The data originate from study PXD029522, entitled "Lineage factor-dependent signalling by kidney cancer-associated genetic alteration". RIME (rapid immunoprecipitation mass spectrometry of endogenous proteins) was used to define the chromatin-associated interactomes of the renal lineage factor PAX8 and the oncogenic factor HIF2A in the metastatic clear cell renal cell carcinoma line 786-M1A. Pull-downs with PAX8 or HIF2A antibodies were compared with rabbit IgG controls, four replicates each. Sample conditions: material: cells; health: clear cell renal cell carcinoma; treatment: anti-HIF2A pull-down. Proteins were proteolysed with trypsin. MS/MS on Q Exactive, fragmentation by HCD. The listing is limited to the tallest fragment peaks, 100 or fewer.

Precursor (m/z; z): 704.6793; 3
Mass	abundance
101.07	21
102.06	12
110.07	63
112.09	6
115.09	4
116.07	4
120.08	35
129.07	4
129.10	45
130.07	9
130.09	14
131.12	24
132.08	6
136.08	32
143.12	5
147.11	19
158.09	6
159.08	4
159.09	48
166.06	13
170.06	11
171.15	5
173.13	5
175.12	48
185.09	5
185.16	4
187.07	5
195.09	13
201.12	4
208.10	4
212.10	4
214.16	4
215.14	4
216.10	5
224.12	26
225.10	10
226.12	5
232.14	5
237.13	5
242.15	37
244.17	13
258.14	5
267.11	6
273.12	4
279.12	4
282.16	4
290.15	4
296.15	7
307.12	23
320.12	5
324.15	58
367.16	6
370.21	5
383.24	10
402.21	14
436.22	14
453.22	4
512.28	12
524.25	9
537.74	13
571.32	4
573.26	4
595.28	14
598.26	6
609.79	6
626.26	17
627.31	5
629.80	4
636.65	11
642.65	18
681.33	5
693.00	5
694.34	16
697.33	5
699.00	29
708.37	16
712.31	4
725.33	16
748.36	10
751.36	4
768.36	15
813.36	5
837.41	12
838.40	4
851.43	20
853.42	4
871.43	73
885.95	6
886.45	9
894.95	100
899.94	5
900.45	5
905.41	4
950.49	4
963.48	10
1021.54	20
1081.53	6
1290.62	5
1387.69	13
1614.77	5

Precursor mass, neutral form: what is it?
Taking the proton mass 1.00728 off the m/z and then multiplying by 3 gives 2111.016 Da.

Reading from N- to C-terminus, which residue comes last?
Arginine (R)

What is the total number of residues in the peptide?
Number of residues: 19.

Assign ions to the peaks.
mz,ion
175.12,y1
290.15,y2
524.25,y4
595.28,y5
708.37,y6
837.41,y7
950.49,y8
1021.54,y9
1387.69,y13
694.34,y13²⁺
851.43,y16²⁺
894.95,y17²⁺
963.48,y18²⁺
642.65,y18³⁺
324.15,b2
158.09,y1-NH3
273.12,y2-NH3
885.95,y17-H2O²⁺
537.74,b10-NH3²⁺
573.26,b11-NH3²⁺
629.80,b12-NH3²⁺
296.15,a2
699.00,precursor-NH3³⁺
159.08,internal SA
187.07,internal DA
225.10,internal HS
367.16,internal PPGD
402.21,internal SSAR
102.06,Imm-E
110.07,Imm-H
112.09,Imm-R-NH3
136.08,Imm-Y
159.09,Imm-W
886.45,y17-H2O²⁺+i

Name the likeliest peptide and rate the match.
WHSSARPPGDALELAYADR, 99%